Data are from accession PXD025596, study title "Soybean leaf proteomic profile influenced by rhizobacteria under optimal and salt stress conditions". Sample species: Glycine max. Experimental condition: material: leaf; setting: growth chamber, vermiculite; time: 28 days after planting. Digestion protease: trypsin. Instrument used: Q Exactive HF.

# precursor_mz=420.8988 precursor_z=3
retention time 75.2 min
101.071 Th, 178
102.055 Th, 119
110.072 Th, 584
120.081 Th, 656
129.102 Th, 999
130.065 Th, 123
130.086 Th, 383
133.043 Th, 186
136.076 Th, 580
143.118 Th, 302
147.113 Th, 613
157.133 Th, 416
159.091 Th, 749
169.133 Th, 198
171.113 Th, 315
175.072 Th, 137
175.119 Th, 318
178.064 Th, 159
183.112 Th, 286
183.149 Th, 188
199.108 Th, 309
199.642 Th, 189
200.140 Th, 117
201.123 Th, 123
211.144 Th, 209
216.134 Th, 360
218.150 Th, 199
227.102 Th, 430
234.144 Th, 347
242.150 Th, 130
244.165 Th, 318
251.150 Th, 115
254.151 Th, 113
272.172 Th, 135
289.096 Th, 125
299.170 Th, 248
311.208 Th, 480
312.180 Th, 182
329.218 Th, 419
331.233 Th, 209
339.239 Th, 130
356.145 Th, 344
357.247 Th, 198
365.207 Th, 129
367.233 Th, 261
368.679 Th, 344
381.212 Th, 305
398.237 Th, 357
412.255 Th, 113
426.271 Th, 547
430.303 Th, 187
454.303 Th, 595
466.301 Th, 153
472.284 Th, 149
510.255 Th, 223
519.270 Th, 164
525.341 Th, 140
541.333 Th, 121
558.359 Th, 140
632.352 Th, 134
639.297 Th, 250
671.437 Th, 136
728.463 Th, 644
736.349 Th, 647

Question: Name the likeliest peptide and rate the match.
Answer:
* SKLPVPEEFSK (99%)

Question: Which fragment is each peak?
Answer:
129.102  y1-H2O
120.081  Imm-F
736.349  y6
147.113  y1
426.271  b4
311.208  b3-H2O
329.218  b3
130.086  y1-NH3
216.134  b2
234.144  y2
368.679  y6++
356.145  internal PEE
199.108  b2-NH3
381.212  y3
639.297  y5
510.255  y4
525.341  b5
339.239  internal KLP
102.055  Imm-E

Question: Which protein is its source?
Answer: Alpha-L-fucosidase (LOC100805853, A0A0R0FW44), residues 159 to 169.

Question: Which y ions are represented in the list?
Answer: y1, y2, y3, y4, y5 and y6.